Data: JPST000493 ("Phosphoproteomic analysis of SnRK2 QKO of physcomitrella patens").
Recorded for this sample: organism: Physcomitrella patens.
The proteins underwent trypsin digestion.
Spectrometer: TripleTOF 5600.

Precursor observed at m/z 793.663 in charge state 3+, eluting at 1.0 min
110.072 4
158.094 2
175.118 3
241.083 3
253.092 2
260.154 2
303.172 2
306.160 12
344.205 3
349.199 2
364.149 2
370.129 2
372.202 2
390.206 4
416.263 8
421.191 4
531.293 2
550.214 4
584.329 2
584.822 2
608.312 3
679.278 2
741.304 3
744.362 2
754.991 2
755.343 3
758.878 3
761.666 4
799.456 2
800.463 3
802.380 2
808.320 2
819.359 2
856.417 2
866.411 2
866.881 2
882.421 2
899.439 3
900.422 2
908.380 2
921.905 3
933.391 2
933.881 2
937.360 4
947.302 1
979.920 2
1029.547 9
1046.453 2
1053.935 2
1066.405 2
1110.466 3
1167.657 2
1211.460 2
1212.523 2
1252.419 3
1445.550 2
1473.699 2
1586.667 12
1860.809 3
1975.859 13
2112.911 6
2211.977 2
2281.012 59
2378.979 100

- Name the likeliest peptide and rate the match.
  S(+79.97)VHDEEEEEADINDRDLQR
Match probability: 0.99

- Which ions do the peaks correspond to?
  110.07	H immonium
158.09	y1-NH3
175.12	y1
303.17	y2
306.16	b3-H3PO4
344.21	y5^2
416.26	y3
421.19	b4-H3PO4
531.29	y4
608.31	y10^2
679.28	b6-H3PO4
808.32	b7-H3PO4
899.44	y7-NH3
921.91	y15-H2O^2
933.39	b16-H3PO4^2
937.36	b8-H3PO4
979.92	y16-NH3^2
1029.55	y8
1053.94	b18-H3PO4^2
1066.41	b9-H3PO4
1473.70	y12
1860.81	y15
1975.86	y16
2112.91	y17
2211.98	y18
2378.98	p

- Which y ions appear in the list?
  y1, y2, y3, y4, y5, y8, y10, y12, y15, y16, y17 and y18.

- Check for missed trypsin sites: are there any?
  The missed-cleavage count is 1, with no cut after R15.

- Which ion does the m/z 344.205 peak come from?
  Ion y5^2 is the peak at m/z 344.205: the last 5 residues (RDLQR), charge 2+.